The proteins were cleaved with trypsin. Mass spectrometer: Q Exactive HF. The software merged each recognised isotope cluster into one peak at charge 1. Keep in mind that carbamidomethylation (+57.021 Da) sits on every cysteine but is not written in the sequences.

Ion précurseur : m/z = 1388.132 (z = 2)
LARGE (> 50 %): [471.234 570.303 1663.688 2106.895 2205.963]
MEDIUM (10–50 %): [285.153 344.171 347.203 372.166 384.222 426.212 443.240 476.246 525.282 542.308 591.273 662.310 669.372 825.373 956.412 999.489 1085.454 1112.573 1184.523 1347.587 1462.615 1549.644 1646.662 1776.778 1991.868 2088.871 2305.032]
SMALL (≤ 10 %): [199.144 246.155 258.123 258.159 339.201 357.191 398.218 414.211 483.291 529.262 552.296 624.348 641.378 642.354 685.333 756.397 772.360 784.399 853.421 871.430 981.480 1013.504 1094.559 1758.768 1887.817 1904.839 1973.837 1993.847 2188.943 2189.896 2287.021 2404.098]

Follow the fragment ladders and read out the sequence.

For precursor m/z 1388.132 and charge 2+: neutral mass 2774.249 Da.

With water plus a proton (19.018) as the starting point, the y ladder from the C-terminus reads:
y2 246.155: +227.137 = a mass that would fit A + R, or L/I + N, or Q + V
y3 347.203: +101.048 = T
y4 476.246: +129.043 = E
y5 591.273: +115.027 = D
y6 662.310: +71.037 = A
y7 825.373: +163.063 = Y
y8 956.412: +131.039 = M
y9 1085.454: +129.042 = E
y10 1184.523: +99.069 = V
y11 1347.587: +163.064 = Y
y12 1462.615: +115.028 = D
y13 1549.644: +87.029 = S
y14 1663.688: +114.044 = N
y15 1776.778: +113.090 = L/I
y16 1904.839: +128.061 = Q
y17 1991.868: +87.029 = S
y18 2106.895: +115.027 = D
y19 2205.963: +99.068 = V
y20 2305.032: +99.069 = V
y21 2404.098: +99.066 = V
Final y -> MH+: 371.16 = a gap, not read here

From the N-terminus, the b series, with one proton (1.007) as its origin:
b? 372.166: +371.159 = a gap, not read here
b? 471.234: +99.068 = V
b? 570.303: +99.069 = V
b? 669.372: +99.069 = V
b? 784.399: +115.027 = D
b? 871.430: +87.031 = S
b? 999.489: +128.059 = Q
b? 1112.573: +113.084 = L/I

Together the steps give (371.159 Da)VVVDSQLNSDYVEMYADET(227.137 Da), with each open stretch written as its mass. Any L could be I.

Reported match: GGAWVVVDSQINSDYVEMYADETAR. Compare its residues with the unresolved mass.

Gap 371.159 -> GGAW (371.159)
Gap 227.137 -> AR (227.138)
Total: 2774.249 Da calculated, 2774.249 Da from the precursor.

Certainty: high
Fragment matches:
1663.688 y14
471.234 b5
570.303 b6
2106.895 y18
2205.963 y19
1085.454 y9
1991.868 y17
372.166 b4
1549.644 y13
825.373 y7
1347.587 y11
443.240 a5
2305.032 y20
662.310 y6
956.412 y8
1776.778 y15
669.372 b7
542.308 a6
476.246 y4
1184.523 y10
344.171 a4
1462.615 y12
591.273 y5
2088.871 y18-H2O
1112.573 b11
347.203 y3
999.489 b10
1646.662 y14-NH3
784.399 b8
1904.839 y16
871.430 b9
641.378 a7
981.480 b10-H2O
246.155 y2
1887.817 y16-NH3
2404.098 y21
258.123 internal AW
1094.559 b11-H2O
2188.943 y19-NH3
552.296 b6-H2O
357.191 internal AWV
853.421 b9-H2O
1973.837 y17-H2O
1758.768 y15-H2O
199.144 internal VV
2287.021 y20-H2O
414.211 internal GAWV